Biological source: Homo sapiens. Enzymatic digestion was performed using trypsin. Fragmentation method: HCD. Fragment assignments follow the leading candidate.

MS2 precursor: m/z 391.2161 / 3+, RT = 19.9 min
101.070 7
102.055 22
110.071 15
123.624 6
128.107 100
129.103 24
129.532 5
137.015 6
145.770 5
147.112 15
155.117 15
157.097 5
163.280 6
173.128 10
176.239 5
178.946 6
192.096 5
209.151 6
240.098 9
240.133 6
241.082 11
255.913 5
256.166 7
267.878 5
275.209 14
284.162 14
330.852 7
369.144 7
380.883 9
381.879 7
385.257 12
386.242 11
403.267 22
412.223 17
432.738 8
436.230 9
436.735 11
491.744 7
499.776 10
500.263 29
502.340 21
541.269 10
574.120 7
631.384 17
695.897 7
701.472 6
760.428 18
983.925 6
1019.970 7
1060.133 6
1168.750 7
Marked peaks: 147.112 y1; 275.209 y2; 403.267 y3; 502.340 y4; 631.384 y5; 760.428 y6; 284.162 b2; 412.223 b3; 541.269 b4; 129.103 y1-H2O; 385.257 y3-H2O; 386.242 y3-NH3; 436.230 y7-NH3++; 499.776 y8-H2O++; 500.263 y8-NH3++; 128.107 a1; 256.166 a2; 102.055 immonium E
Candidate peptides:
* [Acetyl]-LQQEEVQKK [99%]
Mods: acetylation on the N-terminus; Calculated monoisotopic mass: 1170.6245 Da; Source protein: Kinectin (KTN1, Q86UP2); Position in protein: 469-477